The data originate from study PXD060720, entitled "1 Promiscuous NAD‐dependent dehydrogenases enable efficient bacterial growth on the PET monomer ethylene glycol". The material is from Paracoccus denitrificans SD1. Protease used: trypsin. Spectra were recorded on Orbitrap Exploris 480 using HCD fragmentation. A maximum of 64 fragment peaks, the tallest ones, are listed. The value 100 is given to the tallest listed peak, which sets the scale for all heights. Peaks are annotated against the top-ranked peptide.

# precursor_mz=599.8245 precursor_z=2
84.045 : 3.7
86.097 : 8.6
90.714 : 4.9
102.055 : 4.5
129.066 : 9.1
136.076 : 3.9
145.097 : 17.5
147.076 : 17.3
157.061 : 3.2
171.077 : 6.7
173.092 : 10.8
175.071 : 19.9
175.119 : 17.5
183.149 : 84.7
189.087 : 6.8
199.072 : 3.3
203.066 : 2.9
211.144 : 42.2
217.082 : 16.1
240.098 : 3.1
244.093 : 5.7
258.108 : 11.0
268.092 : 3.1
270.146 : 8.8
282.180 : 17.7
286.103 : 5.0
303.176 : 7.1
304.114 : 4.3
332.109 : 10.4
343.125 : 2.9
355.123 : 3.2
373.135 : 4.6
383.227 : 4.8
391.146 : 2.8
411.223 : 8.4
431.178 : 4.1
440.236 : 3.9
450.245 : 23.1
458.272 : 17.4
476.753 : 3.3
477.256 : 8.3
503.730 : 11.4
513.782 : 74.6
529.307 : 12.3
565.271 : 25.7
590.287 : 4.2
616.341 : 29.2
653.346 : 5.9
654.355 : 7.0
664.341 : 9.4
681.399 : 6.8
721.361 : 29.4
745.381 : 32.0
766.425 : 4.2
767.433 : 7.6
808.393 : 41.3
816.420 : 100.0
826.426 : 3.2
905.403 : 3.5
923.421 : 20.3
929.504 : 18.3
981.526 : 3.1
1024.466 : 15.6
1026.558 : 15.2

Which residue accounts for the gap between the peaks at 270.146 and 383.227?
The gap comes to 113.081. The residue that fits is leucine or isoleucine (L/I), residue mass 113.084.

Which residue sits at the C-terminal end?
R (arginine).

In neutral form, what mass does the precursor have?
Using (m/z − 1.00728) × 2, the mass is 1197.634 Da.

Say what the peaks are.
175.119: y1 | 458.272: y4 | 529.307: y5 | 616.341: y6 | 745.381: y7 | 816.420: y8 | 929.504: y9 | 1026.558: y10 | 513.782: y10(2+) | 173.092: b2 | 270.146: b3 | 383.227: b4 | 145.097: a2 | 282.180: internal API | 411.223: internal PIAE | 84.045: imm. E-H2O | 86.097: imm. L/I | 102.055: imm. E

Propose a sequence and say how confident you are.
TAPIAESAPVSR
Chance of being right: 99%
Other candidates: -